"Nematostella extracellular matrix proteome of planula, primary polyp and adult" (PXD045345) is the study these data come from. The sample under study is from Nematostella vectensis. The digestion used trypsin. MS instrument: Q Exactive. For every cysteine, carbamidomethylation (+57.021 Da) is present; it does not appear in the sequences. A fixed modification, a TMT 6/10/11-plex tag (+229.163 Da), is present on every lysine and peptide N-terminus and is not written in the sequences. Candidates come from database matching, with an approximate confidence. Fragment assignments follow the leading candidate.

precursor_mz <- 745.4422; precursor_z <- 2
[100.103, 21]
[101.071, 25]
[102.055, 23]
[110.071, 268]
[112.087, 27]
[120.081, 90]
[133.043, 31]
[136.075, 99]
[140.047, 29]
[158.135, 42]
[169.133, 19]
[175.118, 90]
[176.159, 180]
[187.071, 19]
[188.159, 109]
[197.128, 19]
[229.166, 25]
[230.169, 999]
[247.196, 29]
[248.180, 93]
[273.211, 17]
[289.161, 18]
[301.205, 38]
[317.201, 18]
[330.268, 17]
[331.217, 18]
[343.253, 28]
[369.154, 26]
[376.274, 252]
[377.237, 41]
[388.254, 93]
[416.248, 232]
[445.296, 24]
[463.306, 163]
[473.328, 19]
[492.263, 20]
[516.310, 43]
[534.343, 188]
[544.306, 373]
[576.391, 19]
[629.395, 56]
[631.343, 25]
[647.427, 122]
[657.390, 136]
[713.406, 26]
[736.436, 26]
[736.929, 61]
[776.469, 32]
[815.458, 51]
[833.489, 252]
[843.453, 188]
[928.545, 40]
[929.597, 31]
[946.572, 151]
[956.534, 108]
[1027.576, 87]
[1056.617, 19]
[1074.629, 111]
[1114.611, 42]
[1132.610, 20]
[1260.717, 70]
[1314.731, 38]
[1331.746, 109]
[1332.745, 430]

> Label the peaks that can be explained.
376.274 y1 +K; 463.306 y2 +S; 534.343 y3 +A; 647.427 y4 +I; 776.469 y5 +E; 833.489 y6 +G; 946.572 y7 +I; 1074.629 y8 +Q; 416.248 b1 +W; 544.306 b2 +Q; 657.390 b3 +I; 843.453 b5 +GE; 956.534 b6 +I; 1027.576 b7 +A; 1114.611 b8 +S; 445.296 y2-18; 1056.617 y8-18; 388.254 a1; 516.310 a2; 629.395 a3; 815.458 a5; 928.545 a6; 736.436 p-18^2; 736.929 p-17^2; 187.071 int. GE; 101.071 imm(Q); 102.055 imm(E); 230.169 tag ion

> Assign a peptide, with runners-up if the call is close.
WQIGEIASK, high, 99%

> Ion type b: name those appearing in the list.
b1, b2, b3, b5, b6, b7 and b8.